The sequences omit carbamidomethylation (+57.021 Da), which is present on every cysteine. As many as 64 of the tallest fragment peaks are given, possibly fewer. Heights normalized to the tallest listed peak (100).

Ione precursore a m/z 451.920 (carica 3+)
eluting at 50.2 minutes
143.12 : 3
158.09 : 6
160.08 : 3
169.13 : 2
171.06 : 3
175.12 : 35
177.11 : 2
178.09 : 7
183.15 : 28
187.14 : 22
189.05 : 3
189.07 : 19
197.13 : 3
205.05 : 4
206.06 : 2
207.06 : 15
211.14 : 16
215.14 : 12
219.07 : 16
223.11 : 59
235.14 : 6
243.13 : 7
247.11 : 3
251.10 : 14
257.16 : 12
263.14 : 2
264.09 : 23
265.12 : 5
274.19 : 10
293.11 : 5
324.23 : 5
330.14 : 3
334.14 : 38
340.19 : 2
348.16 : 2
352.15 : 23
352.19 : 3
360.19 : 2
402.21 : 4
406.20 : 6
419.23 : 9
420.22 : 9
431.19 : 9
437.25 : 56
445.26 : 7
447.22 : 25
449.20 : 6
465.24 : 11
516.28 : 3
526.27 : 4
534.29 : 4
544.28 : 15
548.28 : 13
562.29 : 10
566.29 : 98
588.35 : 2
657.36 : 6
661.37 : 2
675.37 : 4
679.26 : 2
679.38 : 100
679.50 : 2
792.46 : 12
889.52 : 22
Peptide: SYTLPILEYVR, probability 99%
PTMs: none
Elemental formula: C64H100N14O18
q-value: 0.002
Specificity: one end was not made by the enzyme
Stretches of unproven order: S1-Y2
Explained peaks: y1 (175.12); y2 (274.19); y3 (437.25); y4 (566.29); y5 (679.38); y5^2+ (340.19); y6 (792.46); y7 (889.52); y7^2+ (445.26); b2 (251.10); b3 (352.15); b4 (465.24); b5 (562.29); b6 (675.37); y1-17 (158.09); y2-17 (257.16); y3-17 (420.22); y4-18 (548.28); y5-18 (661.37); b3-18 (334.14); b4-18 (447.22); b5-18 (544.28); b6-18 (657.36); a2 (223.11); a5 (534.29); internal LP-28 (183.15); internal TL-28 (187.14); internal TL-18 (197.13); internal LP (211.14); internal TL (215.14); internal YV-28 (235.14); internal LE (243.13); internal YT-18 (247.11); internal YV (263.14); internal YT (265.12); internal EY (293.11); internal LPI (324.23); internal LEY (406.20)

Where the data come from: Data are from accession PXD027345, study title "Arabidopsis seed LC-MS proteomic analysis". The sample was obtained from Arabidopsis thaliana. Sample conditions: strain: Columbia-0; material: germinating seeds; genotype: wild type; extract: total protein, chloroform/methanol precipitation, tryptic digest. Digestion: trypsin. MS2 spectra: HCD, acquired on Q Exactive HF.